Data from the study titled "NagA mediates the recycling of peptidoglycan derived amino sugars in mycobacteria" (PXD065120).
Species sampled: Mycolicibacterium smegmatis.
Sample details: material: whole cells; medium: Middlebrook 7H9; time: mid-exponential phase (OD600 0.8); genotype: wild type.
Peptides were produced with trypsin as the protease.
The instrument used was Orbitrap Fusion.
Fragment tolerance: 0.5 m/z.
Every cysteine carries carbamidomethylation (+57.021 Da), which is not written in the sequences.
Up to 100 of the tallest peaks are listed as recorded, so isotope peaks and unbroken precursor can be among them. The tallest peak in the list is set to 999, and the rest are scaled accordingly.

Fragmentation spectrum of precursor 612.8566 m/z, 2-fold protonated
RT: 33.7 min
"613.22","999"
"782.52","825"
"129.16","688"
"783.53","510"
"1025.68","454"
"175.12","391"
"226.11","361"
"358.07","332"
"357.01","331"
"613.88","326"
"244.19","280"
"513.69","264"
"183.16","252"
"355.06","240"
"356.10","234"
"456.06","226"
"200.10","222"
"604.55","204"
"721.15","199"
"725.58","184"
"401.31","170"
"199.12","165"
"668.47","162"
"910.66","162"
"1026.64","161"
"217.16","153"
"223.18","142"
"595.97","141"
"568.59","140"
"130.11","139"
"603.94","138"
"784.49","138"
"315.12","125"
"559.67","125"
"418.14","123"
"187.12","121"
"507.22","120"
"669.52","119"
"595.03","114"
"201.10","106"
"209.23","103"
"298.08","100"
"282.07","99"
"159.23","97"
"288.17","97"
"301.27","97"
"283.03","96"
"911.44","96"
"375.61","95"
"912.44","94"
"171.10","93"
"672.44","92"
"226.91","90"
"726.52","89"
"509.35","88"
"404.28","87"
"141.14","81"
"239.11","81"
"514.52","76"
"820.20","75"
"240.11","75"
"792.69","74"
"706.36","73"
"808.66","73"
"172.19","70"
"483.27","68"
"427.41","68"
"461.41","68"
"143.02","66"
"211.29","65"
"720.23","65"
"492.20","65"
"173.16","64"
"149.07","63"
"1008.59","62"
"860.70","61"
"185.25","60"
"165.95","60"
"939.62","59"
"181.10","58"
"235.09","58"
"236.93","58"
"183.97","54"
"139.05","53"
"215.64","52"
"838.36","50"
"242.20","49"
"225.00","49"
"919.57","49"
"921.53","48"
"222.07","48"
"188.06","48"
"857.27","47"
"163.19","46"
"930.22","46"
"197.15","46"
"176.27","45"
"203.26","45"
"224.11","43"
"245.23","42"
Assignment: AQDKGGPGLLLR
How sure: 99%
Modified residues: none | Calculated monoisotopic mass: 1223.6986 Da | Precursor mass error: +0.0 ppm | Organism: Mycolicibacterium smegmatis | Precursor neutral mass: 1223.699 Da
Annotation: y1 (175.12), b2-NH3 (183.16), b2 (200.10), y2 (288.17), b3-NH3 (298.08), b3 (315.12), y3 (401.31), y9 2+ (456.06), b5-NH3 (483.27), y10 2+ (513.69), precursor-H2O 2+ (603.94), y6 (668.47), y7 (725.58), y7 13C (726.52), y8 (782.52), y8 13C (783.53), y9 (910.66), b10-H2O (919.57), y10-NH3 (1008.59), y10 (1025.68), y10 13C (1026.64)